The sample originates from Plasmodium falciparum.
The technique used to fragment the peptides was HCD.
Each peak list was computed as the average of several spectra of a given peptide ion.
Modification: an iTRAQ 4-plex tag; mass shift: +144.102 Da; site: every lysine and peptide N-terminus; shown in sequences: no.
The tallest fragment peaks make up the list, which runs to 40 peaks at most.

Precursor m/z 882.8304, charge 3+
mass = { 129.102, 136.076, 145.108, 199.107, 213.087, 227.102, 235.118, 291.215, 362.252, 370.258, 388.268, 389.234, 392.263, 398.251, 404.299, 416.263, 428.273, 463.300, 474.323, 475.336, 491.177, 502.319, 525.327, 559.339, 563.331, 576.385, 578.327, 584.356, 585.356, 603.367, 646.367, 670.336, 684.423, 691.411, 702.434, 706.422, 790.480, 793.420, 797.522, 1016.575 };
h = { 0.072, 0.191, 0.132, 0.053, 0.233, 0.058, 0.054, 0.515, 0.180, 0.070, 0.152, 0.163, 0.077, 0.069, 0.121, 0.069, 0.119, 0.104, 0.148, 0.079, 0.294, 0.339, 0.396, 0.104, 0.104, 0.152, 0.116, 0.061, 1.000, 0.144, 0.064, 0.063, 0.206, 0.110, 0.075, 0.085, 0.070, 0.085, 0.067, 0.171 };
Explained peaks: y1 at 291.22, y2 at 428.27, y3 at 525.33, y4 at 797.52, b3 at 416.26, b4 at 563.33, b6 at 793.42, b3-H2O at 398.25, b5-H2O at 646.37, a3 at 388.27, cleaved tag at 145.11
Peptide: ASIFTEFGVNEIIFHKPHK
Confidence: 90%
Chemical formula: C117[13C]9H192N29[15N]3O30
Monoisotopic mass: 2645.4695 Da
Matched intensity: 28%
Backbone bonds with an ion: 7 of 18